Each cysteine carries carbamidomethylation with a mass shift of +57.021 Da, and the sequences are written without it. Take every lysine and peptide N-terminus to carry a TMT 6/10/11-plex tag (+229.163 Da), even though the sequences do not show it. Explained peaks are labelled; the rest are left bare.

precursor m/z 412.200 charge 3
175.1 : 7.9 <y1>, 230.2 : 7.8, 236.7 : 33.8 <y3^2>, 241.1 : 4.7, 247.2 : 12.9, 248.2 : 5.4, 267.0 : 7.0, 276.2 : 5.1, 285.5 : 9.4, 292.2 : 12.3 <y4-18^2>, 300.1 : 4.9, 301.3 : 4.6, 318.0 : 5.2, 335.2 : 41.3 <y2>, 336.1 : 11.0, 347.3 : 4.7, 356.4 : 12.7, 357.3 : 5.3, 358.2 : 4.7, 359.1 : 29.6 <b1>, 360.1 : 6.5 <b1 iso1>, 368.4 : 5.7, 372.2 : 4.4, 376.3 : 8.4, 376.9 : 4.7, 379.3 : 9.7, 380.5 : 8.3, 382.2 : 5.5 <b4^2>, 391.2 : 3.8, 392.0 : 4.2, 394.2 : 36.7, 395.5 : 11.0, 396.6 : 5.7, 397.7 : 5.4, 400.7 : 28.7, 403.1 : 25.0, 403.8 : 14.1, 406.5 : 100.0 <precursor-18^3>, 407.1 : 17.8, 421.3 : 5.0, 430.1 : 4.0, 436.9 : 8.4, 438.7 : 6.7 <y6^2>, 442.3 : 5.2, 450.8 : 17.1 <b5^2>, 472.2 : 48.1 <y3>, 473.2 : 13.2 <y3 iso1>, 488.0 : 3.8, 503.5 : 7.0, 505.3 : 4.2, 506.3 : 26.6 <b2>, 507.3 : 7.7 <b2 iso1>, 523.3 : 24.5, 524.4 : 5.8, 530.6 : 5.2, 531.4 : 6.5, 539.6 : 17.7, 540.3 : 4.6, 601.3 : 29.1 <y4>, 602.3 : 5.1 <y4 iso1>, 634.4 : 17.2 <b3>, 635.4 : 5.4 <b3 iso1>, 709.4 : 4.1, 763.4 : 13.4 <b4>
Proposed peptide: EFQEHCR 99%
Elemental formula: C49[13C]4H80N15[15N]O16S; Intensity explained: 51%; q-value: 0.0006; From protein: Chromatin assembly factor 1 subunit A (CHAF1A, Q13111); Residues: 756-762; Species: Homo sapiens; Stretches of unproven order: none

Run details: Sample from Homo sapiens. Protease used: trypsin. Acquisition: CID on Orbitrap Fusion. Fragments were measured at unit resolution, so match them within 0.5 m/z.